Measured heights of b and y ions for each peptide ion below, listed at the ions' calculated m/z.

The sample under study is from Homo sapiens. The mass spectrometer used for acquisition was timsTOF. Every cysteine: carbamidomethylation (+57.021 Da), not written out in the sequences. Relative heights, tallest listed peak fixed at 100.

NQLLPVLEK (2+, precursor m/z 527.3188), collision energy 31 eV
(356.193, 100) b3
(389.239, 67) y3
(488.308, 48) y4
(585.361, 89) y5
(698.445, 28) y6
(811.529, 50) y7

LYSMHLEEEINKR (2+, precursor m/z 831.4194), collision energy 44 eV
(632.286, 50) b5
(659.383, 26) y5
(745.370, 58) b6
(788.426, 67) y6
(874.413, 100) b7
(917.469, 20) y7
(1030.553, 46) y8
(1132.498, 60) b9

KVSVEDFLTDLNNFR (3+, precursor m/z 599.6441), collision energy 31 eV
(436.230, 82) y3
(510.274, 67) b9++
(543.314, 89) b5
(550.273, 36) y4
(658.341, 94) b6
(663.357, 100) y5
(778.384, 63) y6
(805.409, 40) b7
(879.432, 83) y7
(918.493, 83) b8
(992.516, 10) y8
(1019.541, 62) b9
(1139.584, 32) y9

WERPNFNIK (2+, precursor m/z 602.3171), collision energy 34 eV
(260.197, 64) y2
(316.129, 54) b2
(472.230, 66) b3
(683.326, 100) b5
(732.404, 50) y6
(830.394, 55) b6
(944.437, 47) b7
(1057.521, 43) b8